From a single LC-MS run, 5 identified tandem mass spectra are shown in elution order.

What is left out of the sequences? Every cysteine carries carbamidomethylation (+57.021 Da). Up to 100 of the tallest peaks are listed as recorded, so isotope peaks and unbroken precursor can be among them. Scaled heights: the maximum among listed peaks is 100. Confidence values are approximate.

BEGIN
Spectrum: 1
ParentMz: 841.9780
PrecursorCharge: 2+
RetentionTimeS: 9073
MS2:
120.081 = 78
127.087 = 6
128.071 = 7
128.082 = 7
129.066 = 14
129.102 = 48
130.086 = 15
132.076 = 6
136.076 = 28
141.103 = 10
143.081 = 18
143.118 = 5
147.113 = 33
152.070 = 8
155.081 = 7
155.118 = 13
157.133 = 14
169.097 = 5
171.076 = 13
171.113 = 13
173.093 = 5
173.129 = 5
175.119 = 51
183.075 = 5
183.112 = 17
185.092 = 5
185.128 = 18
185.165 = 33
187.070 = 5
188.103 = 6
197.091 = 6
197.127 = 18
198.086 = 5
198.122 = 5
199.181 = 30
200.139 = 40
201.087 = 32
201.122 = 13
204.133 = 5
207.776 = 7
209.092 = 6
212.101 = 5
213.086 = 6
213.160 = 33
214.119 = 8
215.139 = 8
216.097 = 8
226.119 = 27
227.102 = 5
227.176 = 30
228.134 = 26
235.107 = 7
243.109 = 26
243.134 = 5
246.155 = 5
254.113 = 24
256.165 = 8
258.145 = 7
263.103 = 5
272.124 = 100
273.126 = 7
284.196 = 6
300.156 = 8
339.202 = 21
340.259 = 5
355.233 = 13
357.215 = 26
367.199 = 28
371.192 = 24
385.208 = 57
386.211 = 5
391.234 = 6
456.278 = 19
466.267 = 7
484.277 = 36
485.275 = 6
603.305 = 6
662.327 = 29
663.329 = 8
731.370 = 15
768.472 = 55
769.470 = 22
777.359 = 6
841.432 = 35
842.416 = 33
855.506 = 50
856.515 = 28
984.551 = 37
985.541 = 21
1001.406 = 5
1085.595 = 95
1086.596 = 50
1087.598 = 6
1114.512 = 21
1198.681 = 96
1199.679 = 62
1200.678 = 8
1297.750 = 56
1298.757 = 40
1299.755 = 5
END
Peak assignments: 141.103: int(PA-CO), 143.081: int(AA), 157.133: int(AI-CO), 169.097: int(PA), 173.093: a2, 175.119: y1, 183.075: b2-H2O, 185.092: int(SP), 185.128: int(AI), 185.165: int(IV-CO), 197.127: int(IT-H2O), 201.087: b2, 213.160: int(IV), 215.139: int(IT), 254.113: b3-H2O, 256.165: int(AAI), 272.124: b3, 273.126: b3+i, 284.196: int(AIV), 355.233: int(LQL), 357.215: a4, 367.199: b4-H2O, 385.208: b4, 386.211: b4+i, 466.267: b5-H2O, 484.277: b5, 768.472: y7, 769.470: y7+i, 855.506: y8, 856.515: y8+i, 984.551: y9, 1085.595: y10, 1086.596: y10+i, 1087.598: y10+2i, 1198.681: y11, 1199.679: y11+i, 1200.678: y11+2i, 1297.750: y12, 1298.757: y12+i, 1299.755: y12+2i
Putative IDs:
1. EAAIVITESPAALQLR with an M+1 precursor | 99%
PTMs: none
Calculated monoisotopic mass: 1680.9410 Da
Intensity explained: 57%
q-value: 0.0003
Source protein: Stomatin (STOM, H0Z8M8)

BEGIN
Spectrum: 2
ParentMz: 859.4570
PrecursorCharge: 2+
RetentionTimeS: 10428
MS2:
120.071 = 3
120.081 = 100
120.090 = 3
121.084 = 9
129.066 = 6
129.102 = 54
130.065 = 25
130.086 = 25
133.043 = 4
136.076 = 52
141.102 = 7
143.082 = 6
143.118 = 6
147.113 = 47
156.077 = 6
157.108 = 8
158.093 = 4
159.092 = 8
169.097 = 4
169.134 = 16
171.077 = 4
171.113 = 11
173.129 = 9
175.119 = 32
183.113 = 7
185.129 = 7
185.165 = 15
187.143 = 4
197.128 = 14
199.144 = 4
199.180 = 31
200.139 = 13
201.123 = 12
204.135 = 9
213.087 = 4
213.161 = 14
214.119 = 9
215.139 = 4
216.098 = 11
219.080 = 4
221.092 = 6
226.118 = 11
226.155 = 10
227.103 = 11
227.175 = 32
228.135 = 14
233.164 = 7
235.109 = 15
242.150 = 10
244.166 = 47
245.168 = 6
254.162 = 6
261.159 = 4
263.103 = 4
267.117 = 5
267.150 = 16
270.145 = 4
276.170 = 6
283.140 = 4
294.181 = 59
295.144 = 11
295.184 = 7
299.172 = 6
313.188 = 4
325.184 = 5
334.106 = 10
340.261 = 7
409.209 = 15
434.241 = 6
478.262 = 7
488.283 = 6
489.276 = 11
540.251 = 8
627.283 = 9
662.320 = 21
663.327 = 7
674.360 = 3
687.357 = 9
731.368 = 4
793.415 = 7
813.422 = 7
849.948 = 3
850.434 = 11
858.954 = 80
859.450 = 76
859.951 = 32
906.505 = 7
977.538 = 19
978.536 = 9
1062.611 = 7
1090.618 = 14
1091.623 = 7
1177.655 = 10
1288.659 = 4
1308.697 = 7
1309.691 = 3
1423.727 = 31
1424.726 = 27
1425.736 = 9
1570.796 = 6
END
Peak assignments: 120.081: Imm-F, 121.084: Imm-F+i, 129.102: y1-H2O, 130.086: y1-NH3, 147.113: y1, 254.162: b2, 276.170: y2-H2O, 294.181: y2, 295.184: y2+i, 334.106: int(SMD), 409.209: y3, 489.276: b9(2+), 540.251: y4, 627.283: y5, 793.415: b7, 849.948: prec-H2O(2+), 850.434: prec-NH3(2+), 858.954: prec(2+), 859.450: prec(2+)+i, 859.951: prec(2+)+2i, 906.505: b8, 977.538: b9, 978.536: b9+i, 1090.618: b10, 1091.623: b10+i, 1177.655: b11, 1308.697: b12, 1309.691: b12+i, 1423.727: b13, 1424.726: b13+i, 1425.736: b13+2i, 1570.796: b14
Putative IDs:
1. RPPLAEELALSMDFK with an M+1 precursor | 99%
PTMs: none
Calculated monoisotopic mass: 1715.8916 Da
Intensity explained: 51%
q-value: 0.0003
Source protein: Transmembrane ascorbate-dependent reductase CYB561 (LOC100230293, H0YUR3)

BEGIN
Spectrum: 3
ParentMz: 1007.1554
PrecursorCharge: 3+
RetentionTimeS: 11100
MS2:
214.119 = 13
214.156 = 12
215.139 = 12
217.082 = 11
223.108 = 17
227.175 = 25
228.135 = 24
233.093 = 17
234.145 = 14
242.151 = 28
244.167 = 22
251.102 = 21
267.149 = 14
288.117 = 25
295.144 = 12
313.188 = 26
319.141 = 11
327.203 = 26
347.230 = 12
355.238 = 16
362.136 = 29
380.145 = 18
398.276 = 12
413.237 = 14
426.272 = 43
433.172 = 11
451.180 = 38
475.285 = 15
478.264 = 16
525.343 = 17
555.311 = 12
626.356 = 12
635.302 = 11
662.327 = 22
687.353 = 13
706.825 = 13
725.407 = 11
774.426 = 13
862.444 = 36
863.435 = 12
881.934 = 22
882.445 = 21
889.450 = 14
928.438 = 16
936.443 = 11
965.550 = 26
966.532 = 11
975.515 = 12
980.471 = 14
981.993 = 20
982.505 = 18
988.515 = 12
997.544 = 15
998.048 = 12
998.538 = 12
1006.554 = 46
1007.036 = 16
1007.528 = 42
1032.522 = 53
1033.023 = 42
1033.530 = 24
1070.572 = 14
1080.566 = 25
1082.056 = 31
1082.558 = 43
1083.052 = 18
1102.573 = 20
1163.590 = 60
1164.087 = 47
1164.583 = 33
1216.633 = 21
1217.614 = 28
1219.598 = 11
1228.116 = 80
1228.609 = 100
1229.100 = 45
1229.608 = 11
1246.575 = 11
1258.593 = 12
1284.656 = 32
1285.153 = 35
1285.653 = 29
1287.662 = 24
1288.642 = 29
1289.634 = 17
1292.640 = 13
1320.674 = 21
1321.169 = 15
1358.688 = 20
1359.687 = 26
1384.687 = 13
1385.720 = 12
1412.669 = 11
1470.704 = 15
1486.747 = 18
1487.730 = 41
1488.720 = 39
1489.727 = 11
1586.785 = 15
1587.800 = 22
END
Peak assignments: 223.108: a2, 233.093: b2-H2O, 251.102: b2, 288.117: int(SEA), 362.136: b3-H2O, 380.145: b3, 433.172: b4-H2O, 451.180: b4, 635.302: y5-NH3, 881.934: y15(2+), 965.550: y8, 981.993: y17(2+), 1032.522: y18(2+), 1033.023: y18(2+)+i, 1033.530: y18(2+)+2i, 1080.566: y9, 1082.056: y19(2+), 1082.558: y19(2+)+i, 1083.052: y19(2+)+2i, 1163.590: y20(2+), 1164.087: y20(2+)+i, 1164.583: y20(2+)+2i, 1219.598: y21-NH3(2+), 1228.116: y21(2+), 1228.609: y21(2+)+i, 1229.100: y21(2+)+2i, 1229.608: y21(2+)+3i, 1284.656: y22(2+), 1285.153: y22(2+)+i, 1285.653: y22(2+)+2i, 1292.640: y11, 1384.687: y24(2+)
Putative IDs:
1. YSEAIEYVTSLGEQRPDDLSILYSNR with an M+1 precursor | 99%
PTMs: none
Calculated monoisotopic mass: 3017.4618 Da
Intensity explained: 44%
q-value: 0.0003
Source protein: Sperm associated antigen 1 (SPAG1, H0ZP88)

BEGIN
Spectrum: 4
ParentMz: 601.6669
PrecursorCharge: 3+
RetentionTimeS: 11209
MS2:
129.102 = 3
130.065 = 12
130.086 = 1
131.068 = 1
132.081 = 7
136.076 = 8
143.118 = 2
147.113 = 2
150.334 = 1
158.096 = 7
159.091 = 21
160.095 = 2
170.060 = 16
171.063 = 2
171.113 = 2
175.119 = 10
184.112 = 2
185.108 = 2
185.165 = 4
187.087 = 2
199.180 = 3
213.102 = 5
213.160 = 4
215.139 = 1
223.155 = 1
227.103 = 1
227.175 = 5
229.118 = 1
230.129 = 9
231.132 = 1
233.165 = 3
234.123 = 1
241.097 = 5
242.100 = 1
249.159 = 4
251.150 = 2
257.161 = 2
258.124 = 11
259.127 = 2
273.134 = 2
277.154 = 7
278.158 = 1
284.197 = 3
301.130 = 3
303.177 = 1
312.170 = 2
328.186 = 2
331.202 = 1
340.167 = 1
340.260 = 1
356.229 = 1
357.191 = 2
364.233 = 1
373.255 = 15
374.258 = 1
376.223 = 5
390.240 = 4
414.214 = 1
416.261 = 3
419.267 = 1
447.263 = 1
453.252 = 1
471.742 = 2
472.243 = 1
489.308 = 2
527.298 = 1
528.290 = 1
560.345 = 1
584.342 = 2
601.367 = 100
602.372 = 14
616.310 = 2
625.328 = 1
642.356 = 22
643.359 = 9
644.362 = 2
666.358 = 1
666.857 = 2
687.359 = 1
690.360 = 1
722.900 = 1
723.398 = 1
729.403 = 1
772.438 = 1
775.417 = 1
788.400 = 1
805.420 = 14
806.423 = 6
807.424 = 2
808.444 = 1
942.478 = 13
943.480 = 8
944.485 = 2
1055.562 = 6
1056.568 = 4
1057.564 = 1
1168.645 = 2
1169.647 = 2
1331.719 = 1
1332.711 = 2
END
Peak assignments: 136.076: Imm-Y, 143.118: int(AV-CO), 159.091: Imm-W, 160.095: Imm-W+i, 171.113: int(AV), 175.119: y1, 185.165: int(VL-CO), 199.180: int(LL-CO), 213.160: int(VL), 223.155: int(LH-CO), 227.103: int(PE), 227.175: int(LL), 230.129: a2, 231.132: a2+i, 249.159: int(LY-CO), 251.150: int(LH), 258.124: b2, 259.127: b2+i, 273.134: int(HY-CO), 277.154: int(LY), 278.158: int(LY)+i, 284.197: int(AVL), 301.130: int(HY), 303.177: y2, 357.191: b3, 364.233: int(LLH), 376.223: int(VLY), 390.240: int(LYL), 414.214: int(LHY), 416.261: y3, 447.263: int(AVLY), 471.742: y7(2+), 472.243: y7(2+)+i, 489.308: int(VLYL), 527.298: y4-H2O, 528.290: y8(2+), 625.328: y5-NH3, 642.356: y5, 643.359: y5+i, 644.362: y5+2i, 666.358: y10(2+), 666.857: y10(2+)+i, 722.900: y11(2+), 723.398: y11(2+)+i, 772.438: y12(2+), 788.400: y6-NH3, 805.420: y6, 806.423: y6+i, 807.424: y6+2i, 942.478: y7, 943.480: y7+i, 944.485: y7+2i, 1055.562: y8, 1056.568: y8+i, 1057.564: y8+2i, 1168.645: y9, 1169.647: y9+i, 1331.719: y10, 1332.711: y10+i
Putative IDs:
1. WAVLYLLHYPEIQR with an M+2 precursor | 99%
PTMs: none
Calculated monoisotopic mass: 1799.9723 Da
Intensity explained: 51%
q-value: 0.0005

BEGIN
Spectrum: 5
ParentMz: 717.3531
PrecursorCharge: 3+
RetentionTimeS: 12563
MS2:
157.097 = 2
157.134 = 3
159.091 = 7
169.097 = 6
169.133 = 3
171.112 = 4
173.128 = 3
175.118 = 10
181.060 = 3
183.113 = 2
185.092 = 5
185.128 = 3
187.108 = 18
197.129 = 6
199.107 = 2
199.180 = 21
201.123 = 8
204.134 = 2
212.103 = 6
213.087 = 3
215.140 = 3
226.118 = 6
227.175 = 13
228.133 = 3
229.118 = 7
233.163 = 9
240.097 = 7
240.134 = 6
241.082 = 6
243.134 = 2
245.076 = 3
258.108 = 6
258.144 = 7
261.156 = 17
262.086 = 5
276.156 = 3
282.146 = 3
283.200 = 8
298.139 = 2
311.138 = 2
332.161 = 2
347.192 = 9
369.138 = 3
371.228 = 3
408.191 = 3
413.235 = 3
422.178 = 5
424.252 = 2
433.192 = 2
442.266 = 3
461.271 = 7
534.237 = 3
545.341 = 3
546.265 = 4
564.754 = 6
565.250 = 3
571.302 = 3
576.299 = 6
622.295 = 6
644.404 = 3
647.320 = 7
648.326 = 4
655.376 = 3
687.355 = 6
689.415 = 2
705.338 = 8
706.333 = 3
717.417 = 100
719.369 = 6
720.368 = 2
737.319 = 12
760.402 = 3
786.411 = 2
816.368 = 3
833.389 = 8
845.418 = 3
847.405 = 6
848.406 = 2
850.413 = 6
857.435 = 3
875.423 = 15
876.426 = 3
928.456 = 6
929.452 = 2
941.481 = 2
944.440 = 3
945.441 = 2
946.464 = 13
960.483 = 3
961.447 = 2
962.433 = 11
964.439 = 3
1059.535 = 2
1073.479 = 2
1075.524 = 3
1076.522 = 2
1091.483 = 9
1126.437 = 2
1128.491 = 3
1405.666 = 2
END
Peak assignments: 171.112: a2, 199.107: b2, 261.156: y2, 408.191: y7-H2O(2+), 413.235: int(ILDA), 433.192: int(PMGF), 461.271: y4, 534.237: b5, 576.299: y5, 647.320: b6, 648.326: b6+i, 705.338: y6, 760.402: b7, 816.368: y7-NH3, 833.389: y7, 875.423: b8, 876.426: b8+i, 928.456: b9-H2O, 929.452: b9-H2O+i, 944.440: y8-H2O, 945.441: y8-H2O+i, 946.464: b9, 962.433: y8, 1059.535: b10, 1073.479: y9-H2O, 1091.483: y9
Putative IDs:
1. TPMGFILDALEQ(+0.98)QEDSINK | 95%
PTMs: deamidation on Q12
Calculated monoisotopic mass: 2149.0249 Da
Mass error: +5.8 ppm
Intensity explained: 25%
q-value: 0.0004
Source protein: PRA1 family protein (ARL6IP5, H0ZHM6)

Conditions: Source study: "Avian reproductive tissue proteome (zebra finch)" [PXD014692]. The material is from Taeniopygia guttata. The study characterises the germline-restricted chromosome (GRC) of the zebra finch and tests whether GRC-linked gene paralogs are translated. Testes from seven males and ovaries from two females were analysed by gel-fractionated shotgun proteomics, searching for peptides specific to GRC-linked versus autosomal paralogs. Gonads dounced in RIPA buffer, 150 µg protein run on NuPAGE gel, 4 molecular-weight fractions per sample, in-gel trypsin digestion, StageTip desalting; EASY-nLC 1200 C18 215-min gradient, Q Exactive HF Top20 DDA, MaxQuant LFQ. The sample: run type: fraction series; extract: RIPA buffer protein extract, SDS-PAGE in-gel tryptic digest. Peptides were produced with trypsin as the protease. Which fragmentation method? HCD.